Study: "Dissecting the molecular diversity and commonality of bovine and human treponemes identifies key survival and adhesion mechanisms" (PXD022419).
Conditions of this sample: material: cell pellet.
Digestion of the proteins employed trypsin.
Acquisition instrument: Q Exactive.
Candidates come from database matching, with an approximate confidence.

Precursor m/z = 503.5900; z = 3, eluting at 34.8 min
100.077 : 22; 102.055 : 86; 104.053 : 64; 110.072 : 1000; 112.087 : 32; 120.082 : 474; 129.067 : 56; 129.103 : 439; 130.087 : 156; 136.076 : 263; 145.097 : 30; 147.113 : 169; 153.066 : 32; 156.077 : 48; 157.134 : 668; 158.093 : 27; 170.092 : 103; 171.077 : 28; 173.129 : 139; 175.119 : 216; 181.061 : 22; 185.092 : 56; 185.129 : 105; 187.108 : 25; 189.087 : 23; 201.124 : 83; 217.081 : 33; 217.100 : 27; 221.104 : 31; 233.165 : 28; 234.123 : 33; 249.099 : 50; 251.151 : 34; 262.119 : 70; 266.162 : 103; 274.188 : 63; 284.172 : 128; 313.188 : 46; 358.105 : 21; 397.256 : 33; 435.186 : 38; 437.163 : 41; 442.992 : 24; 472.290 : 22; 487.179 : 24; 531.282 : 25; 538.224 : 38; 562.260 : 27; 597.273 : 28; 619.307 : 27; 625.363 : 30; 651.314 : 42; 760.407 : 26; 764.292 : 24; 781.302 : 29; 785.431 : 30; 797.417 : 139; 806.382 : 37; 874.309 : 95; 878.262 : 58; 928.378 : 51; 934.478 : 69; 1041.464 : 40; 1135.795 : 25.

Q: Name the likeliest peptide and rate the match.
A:
1. ALFNEHGDVELHK, firm, 99%

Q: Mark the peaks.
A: 102.055: imm(E), 110.072: imm(H), 120.082: imm(F), 129.103: y1-H2O, 130.087: y1-NH3, 147.113: y1, 157.134: a2, 185.129: b2, 234.123: int. FN-CO, 251.151: int. LH, 262.119: int. FN, 266.162: y2-H2O, 284.172: y2, 313.188: y5++, 397.256: y3, 625.363: y5, 797.417: y7, 934.478: y8

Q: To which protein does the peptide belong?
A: Ribonucleoside-diphosphate reductase subunit beta (nrdB, A0A0B7GXB1, Treponema phagedenis), residues 12 to 24.

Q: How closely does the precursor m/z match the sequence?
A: The expected m/z is 503.5879, making the error +4.1 ppm.

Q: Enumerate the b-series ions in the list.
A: b2.

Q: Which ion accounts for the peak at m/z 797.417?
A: Ion: y7. m/z: 797.417. Corresponds to the last 7 residues (GDVELHK), charge 1+.